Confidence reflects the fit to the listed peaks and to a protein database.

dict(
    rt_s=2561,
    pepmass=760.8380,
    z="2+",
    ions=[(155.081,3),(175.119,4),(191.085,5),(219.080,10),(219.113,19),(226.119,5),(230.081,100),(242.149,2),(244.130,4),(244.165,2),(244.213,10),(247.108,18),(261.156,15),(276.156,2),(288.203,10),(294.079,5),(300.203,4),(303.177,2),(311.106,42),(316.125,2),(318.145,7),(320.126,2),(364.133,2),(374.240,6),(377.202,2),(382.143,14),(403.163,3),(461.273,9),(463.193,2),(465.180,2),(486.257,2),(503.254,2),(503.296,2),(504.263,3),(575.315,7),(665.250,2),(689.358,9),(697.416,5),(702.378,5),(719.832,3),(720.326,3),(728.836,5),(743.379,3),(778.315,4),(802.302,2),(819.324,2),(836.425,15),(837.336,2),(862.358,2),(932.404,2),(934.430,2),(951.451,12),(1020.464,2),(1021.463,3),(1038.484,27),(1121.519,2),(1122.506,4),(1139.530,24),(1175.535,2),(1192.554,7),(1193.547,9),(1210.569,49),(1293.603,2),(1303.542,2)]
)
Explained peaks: y2 +NK (261.156), y3 +L (374.240), y4 +S (461.273), y5 +N (575.315), y6 +N (689.358), y7 +F (836.425), y8 +D (951.451), y9 +S (1038.484), y10 +T (1139.530), y11 +A (1210.569), b2 +YM(+15.99) (311.106), b3 +A (382.143), y2-NH3 (244.130), y8-NH3 (934.430), y9-NH3 (1021.463), y10-H2O (1121.519), y10-NH3 (1122.506), y11-H2O (1192.554), y11-NH3 (1193.547), y12-CH4SO (1293.603), b2-CH4SO (247.108), b3-CH4SO (318.145), b3-H2O (364.133), b4-H2O (465.180), parent-CH4SO 2+ (728.836), int. M(+15.99)A-CO (191.085), int. M(+15.99)A (219.080), int. NNS (316.125), int. M(+15.99)AT (320.126), int. FNNS (463.193)
Assignment: YM(+15.99)ATSDFNNSLNK, 99%
Modifications: oxidation on M2; Monoisotopic mass: 1519.6613 Da; Bond coverage: 10 of 12; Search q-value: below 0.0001; Protein match: Putative transcription enhancer protein (EHI_140650, C4M3N7); Protein's organism: Entamoeba histolytica; Observed mass: 1519.661 Da; Residues the ladder does not order: Y1-M2, N12-K13

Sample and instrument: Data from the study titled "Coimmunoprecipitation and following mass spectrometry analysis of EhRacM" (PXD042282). Sample species: Entamoeba histolytica HM-1:IMSS. The digesting enzyme was trypsin. Which instrument? Orbitrap Fusion Lumos.